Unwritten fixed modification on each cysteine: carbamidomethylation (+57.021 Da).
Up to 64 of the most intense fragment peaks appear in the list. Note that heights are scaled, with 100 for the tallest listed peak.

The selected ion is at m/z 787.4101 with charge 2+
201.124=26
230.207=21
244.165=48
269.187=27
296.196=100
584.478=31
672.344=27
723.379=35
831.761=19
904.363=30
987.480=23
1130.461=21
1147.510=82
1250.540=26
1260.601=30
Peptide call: VTILCDK(lac)FSGHPK, medium
Ion assignments: 296.196 b3-H2O, 1147.510 y9, 244.165 y2, 1260.601 y10, 672.344 y6, 201.124 b2, 987.480 y8

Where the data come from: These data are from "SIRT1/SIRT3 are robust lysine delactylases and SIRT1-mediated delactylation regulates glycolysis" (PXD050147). Sample source (organism): Homo sapiens. Sample conditions: strain: HepG2; material: cells; health: hepatoblastoma; genotype: wild type; extract: lysine lactylation peptide enrichment (pan anti-Kla). Cleavage enzyme: trypsin. Acquired on Q Exactive HF with HCD.